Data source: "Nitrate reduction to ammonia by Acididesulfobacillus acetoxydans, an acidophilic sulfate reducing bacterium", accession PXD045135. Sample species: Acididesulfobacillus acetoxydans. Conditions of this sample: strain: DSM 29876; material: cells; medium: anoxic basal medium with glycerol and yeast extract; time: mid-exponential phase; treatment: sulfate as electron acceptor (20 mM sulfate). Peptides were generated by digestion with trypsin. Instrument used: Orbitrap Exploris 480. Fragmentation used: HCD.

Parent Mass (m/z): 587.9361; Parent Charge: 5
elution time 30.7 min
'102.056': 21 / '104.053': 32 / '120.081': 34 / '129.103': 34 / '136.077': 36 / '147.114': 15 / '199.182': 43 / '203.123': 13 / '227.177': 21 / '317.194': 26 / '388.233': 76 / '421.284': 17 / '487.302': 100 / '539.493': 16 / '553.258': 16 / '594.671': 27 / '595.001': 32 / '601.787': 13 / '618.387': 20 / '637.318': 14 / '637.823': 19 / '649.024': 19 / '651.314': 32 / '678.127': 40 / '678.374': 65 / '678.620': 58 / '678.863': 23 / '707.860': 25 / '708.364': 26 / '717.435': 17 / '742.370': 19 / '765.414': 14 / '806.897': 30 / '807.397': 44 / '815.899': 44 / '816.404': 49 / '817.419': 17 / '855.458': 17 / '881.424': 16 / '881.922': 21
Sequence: LLPPIITENYGQWKYHEIPRAGVLK, 0.60; or other, 0.40
Fragment ions:
- Imm-E, 102.056
- y1-H2O, 129.103
- Imm-Y, 136.077
- y1, 147.114
- a2, 199.182
- b2, 227.177
- b4, 421.284
- y15+++, 594.671
- y15+++ 13C, 595.001
- y16+++, 649.024